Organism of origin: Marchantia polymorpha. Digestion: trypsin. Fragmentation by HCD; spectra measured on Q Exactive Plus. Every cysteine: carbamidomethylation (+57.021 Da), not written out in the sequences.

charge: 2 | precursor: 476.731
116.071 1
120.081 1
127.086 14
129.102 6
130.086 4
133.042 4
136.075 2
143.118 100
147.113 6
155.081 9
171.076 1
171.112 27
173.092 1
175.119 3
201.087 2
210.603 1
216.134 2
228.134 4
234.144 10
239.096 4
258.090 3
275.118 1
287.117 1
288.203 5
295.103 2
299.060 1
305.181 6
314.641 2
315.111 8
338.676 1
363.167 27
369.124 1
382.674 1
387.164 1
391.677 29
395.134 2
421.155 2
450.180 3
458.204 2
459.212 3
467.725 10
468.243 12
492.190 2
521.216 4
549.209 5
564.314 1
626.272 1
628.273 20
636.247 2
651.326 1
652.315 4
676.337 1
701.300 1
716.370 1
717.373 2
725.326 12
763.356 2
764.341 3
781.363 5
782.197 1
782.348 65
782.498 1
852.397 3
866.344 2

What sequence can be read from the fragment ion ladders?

Precursor at m/z 476.731 and 2+, hence neutral mass 951.447 Da.

The y ladder begins at 19.018 (water plus a proton) and is read from the C-terminus:
y1 147.113: +128.095 = K
y2 234.144: +87.031 = S
y3 305.181: +71.037 = A
y4 468.243: +163.062 = Y
y5 628.273: +160.030 = C(+57.02)
y6 725.326: +97.053 = P
y7 782.348: +57.022 = G
Interval from the last y ion to the full peptide (MH+): 170.11 = a gap that could be A + V, or G + L/I

b ions, from the N-terminus, starting at a proton (1.007):
b2 171.112: +170.105 = a gap that could be A + V, or G + L/I
b3 228.134: +57.022 = G

The steps fix <170.105>GPCYASK, where a mass stands for residues that they leave open.

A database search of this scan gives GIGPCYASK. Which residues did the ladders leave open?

170.105: GI, 170.106 by calculation
Total: 951.448 Da calculated, 951.447 Da from the precursor.

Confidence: high
Assignments: a2+ 143.12, y7+ 782.35, y7++ 391.68, b2+ 171.11, y6++ 363.17, y5+ 628.27, GP-CO internal 127.09, y4+ 468.24, y6+ 725.33, parent-H2O++ 467.73, y2+ 234.14, GP internal 155.08, GPC internal 315.11, y1+ 147.11, y1-H2O+ 129.10, y3+ 305.18, b3+ 228.13, imm C(cam) 133.04, y1-NH3+ 130.09, y7-H2O+ 764.34, PC internal 258.09, imm Y 136.08, y5++ 314.64, PCYA internal 492.19, PCY internal 421.16, CYA internal 395.13, y2-H2O+ 216.13, y7-H2O++ 382.67, b7-H2O+ 701.30